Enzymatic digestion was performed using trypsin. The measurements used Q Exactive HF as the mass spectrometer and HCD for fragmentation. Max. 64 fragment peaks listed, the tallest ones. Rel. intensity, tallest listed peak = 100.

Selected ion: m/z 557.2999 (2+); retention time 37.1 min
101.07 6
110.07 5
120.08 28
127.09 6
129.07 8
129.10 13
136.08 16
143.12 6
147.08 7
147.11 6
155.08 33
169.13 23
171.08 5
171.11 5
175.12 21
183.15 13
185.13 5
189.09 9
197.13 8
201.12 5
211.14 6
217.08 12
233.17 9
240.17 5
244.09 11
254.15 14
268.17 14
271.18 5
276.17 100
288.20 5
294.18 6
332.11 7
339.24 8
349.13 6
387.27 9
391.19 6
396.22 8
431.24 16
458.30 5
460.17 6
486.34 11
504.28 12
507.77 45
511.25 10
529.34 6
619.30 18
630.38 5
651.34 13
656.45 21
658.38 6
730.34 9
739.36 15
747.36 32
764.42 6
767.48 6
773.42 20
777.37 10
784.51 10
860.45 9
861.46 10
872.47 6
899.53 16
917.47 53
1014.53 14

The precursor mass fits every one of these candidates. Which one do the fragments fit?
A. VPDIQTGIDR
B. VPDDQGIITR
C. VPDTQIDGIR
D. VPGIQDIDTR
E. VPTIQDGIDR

D fits best.

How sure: 0.99
Peak assignments: immonium Q = 101.07, int(PG-CO) = 127.09, int(GI-CO) = 143.12, int(PG) = 155.08, a2 = 169.13, int(GI) = 171.11, y1 = 175.12, int(DT-CO) = 189.09, b2 = 197.13, int(DT) = 217.08, int(QD) = 244.09, b3 = 254.15, int(PGI) = 268.17, y2 = 276.17, y3 = 391.19, int(PGIQ) = 396.22, y4 = 504.28, y9^2 = 507.77, int(PGIQD) = 511.25, y5 = 619.30, y6-NH3 = 730.34, y6 = 747.36, y7 = 860.45, y8 = 917.47, y9 = 1014.53